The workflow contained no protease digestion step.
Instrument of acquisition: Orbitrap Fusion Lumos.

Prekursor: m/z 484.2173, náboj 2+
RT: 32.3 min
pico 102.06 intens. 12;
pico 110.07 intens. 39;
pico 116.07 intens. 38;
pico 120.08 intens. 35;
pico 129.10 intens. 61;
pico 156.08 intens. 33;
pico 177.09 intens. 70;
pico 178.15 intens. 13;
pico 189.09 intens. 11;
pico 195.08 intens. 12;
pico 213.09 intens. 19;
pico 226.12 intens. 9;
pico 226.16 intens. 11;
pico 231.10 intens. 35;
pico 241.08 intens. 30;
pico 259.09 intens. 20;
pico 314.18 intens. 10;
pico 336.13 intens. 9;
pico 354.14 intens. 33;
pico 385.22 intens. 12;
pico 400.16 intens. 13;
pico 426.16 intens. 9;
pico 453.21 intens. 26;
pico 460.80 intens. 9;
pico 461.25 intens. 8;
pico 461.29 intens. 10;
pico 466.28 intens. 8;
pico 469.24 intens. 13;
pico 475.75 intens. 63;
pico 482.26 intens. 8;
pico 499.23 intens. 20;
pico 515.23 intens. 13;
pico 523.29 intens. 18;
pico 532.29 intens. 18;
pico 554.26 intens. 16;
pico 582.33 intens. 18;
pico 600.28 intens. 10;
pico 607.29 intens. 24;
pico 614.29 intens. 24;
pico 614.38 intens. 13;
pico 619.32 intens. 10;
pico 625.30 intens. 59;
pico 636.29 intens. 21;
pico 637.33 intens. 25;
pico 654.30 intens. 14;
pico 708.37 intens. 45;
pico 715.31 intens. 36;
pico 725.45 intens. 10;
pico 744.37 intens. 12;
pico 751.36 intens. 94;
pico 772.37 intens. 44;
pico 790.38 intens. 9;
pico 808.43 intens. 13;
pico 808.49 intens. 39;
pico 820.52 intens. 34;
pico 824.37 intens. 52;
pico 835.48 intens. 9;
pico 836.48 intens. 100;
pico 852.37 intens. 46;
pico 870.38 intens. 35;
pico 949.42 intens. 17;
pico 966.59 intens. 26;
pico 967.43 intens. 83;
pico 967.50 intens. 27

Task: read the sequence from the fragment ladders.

For the precursor at m/z 484.2173 in charge state 2+, the neutral mass is 966.420 Da.

y series, read from the C-terminus, beginning at water plus a proton (19.018):
y1 116.07: +97.05 = P
y? 515.23: +399.16 = residues not identified by this step
y? 614.29: +99.06 = V
y? 751.36: +137.07 = H
What remains between the final y ion and the whole peptide (MH+)? 216.07 = possibly D + T, or E + S

b series read N-terminus first; origin at a proton (1.007):
b? 354.14: +353.13 = residues not identified by this step
b? 453.21: +99.07 = V
b? 600.28: +147.07 = F
b? 715.31: +115.03 = D
b? 852.37: +137.06 = H
MH+ - H2O - last b ion: 97.05 = P

These steps get as far as (216.07 Da)HVFDHP, leaving the gaps open.

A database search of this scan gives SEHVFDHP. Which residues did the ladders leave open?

216.07: SE, 216.075 by calculation
Total: 966.420 Da calculated, 966.420 Da from the precursor.

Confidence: 0.99
Peak labels: 102.06 Imm-E; 110.07 Imm-H; 116.07 y(1); 120.08 Imm-F; 189.09 a(2); 336.13 b(3)-H2O; 354.14 b(3); 400.16 internal FDH; 453.21 b(4); 499.23 internal HVFD; 515.23 y(4); 600.28 b(5); 614.29 y(5); 715.31 b(6); 751.36 y(6); 824.37 a(7); 852.37 b(7); 967.43 p
Probable second peptide in the scan: EEANKAFSA, charge 2, m/z 483.73; its peaks: 177.09 y(2); 259.09 b(2); 523.29 y(5); 637.33 y(6); 708.37 y(7); 790.38 b(7)